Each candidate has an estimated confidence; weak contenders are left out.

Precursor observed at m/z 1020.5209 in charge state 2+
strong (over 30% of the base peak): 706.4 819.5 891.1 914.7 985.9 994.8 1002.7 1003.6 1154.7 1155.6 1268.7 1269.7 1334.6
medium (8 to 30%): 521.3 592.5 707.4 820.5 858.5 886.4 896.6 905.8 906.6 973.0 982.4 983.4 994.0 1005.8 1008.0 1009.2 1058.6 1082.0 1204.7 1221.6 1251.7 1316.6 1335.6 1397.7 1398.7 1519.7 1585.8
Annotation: 521.3: y4+, 592.5: y5+, 706.4: y6+, 819.5: y7+, 1154.7: y10+, 1268.7: y11+, 1397.7: y12+, 1585.8: y14+, 914.7: y16++, 886.4: b8+, 1058.6: b10+, 1221.6: b11+, 1334.6: b12+, 1519.7: b14+, 1251.7: y11-NH3+, 1204.7: b11-NH3+, 1316.6: b12-H2O+, 858.5: a8+, 707.4: y6+ 13C, 820.5: y7+ 13C, 1155.6: y10+ 13C, 1269.7: y11+ 13C, 1335.6: b12+ 13C, 1398.7: y12+ 13C
Likeliest peptide: VILESTENGDYINANFIK (confident, 99%)
Mods: none | Formula: C91H142N22O31 | Calculated mass: 2039.0211 Da | Explained intensity: 62% | Cleavages seen: 10 of 17 | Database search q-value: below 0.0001 | Taxon: Magallana gigas | Neutral mass: 2039.027 Da

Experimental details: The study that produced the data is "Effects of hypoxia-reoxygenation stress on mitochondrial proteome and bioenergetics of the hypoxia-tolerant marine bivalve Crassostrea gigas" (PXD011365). The sample was taken from Magallana gigas. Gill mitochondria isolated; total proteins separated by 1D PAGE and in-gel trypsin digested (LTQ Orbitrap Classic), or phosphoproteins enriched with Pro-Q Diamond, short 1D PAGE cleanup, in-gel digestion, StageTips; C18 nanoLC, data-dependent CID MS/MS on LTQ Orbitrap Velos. The proteins were cleaved with trypsin. Fragment masses are of low resolution, good to about 0.5 m/z.